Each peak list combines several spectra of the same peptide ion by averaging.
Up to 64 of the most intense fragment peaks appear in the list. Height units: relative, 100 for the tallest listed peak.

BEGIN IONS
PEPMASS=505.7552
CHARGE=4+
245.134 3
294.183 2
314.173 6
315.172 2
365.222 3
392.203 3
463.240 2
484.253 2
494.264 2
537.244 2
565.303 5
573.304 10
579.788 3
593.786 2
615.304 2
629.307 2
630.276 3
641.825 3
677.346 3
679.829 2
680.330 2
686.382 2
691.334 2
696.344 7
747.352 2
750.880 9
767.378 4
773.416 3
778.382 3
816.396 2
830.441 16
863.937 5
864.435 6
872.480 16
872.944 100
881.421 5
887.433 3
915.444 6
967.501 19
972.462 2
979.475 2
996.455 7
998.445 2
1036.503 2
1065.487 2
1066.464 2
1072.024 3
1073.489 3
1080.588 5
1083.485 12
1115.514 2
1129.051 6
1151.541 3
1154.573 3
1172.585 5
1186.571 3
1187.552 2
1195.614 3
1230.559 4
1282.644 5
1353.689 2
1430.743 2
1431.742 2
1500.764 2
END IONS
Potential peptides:
1. M[Oxidation]KLMFASDIHGSLPATER - probable
Explained intensity: 60%
Cleavages seen: 12 of 17
Organism: Escherichia coli
Residues the ladder does not order: M1-K2, P14-R18
Peak labels: y16 2+ (872.94); y9 (967.50); y8 (830.44); y5 (573.30); y14 2+ (750.88); y16-NH3 2+ (864.44); y10 (1080.59); y16-H2O 2+ (863.94); y12 (1282.64); b11-NH3 (1230.56); internal LM (245.13); y11 (1195.61); y7 (773.42); y13 2+ (677.35); y12 2+ (641.83); internal LMF (392.20); y15 2+ (816.40); b9-NH3 (1036.50); y14 (1500.76); y13 (1353.69); y9 2+ (484.25); b11-H2O 2+ (615.30); y6 (686.38); internal LMFA (463.24)

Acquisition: Species sampled: Escherichia coli. Acquired with HCD fragmentation.